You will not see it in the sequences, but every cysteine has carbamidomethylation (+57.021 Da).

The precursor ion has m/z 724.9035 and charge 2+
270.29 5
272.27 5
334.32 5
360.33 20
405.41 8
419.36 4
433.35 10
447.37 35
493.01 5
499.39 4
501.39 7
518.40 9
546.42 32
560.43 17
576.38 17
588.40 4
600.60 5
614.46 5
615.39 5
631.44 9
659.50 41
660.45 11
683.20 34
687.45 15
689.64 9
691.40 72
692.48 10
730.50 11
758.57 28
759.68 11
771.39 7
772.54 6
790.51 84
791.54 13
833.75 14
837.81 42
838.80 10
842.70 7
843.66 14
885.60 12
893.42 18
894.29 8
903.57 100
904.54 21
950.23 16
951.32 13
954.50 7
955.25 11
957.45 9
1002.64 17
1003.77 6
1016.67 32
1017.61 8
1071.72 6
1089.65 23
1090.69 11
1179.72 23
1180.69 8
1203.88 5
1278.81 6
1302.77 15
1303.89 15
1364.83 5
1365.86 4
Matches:
- VAVYIIVDESNVK (prob. 99%)
Modified residues: none
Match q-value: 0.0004
Labelled peaks: {"b3": 270.29, "y3": 360.33, "a4": 405.41, "b4": 433.35, "y4": 447.37, "a5": 518.40, "b5": 546.42, "y5": 576.38, "b6": 659.50, "b6 isotope": 660.45, "y6": 691.40, "y6 isotope": 692.48, "b7": 758.57, "b7 isotope": 759.68, "y7": 790.51, "y7 isotope": 791.54, "y8-H2O": 885.60, "y8": 903.57, "y8 isotope": 904.54, "b9": 1002.64, "b9 isotope": 1003.77, "y9": 1016.67, "y9 isotope": 1017.61, "b10-H2O": 1071.72, "b10": 1089.65, "b10 isotope": 1090.69, "y10": 1179.72, "y10 isotope": 1180.69, "b11": 1203.88, "y11": 1278.81, "b12": 1302.77, "b12 isotope": 1303.89}

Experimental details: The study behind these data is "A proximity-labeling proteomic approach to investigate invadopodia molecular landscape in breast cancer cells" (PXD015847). Sample: Homo sapiens. The protein sample was treated with trypsin for digestion. The measurements were made on LTQ Orbitrap Velos. Fragments were measured at unit resolution, so match them within 0.5 m/z.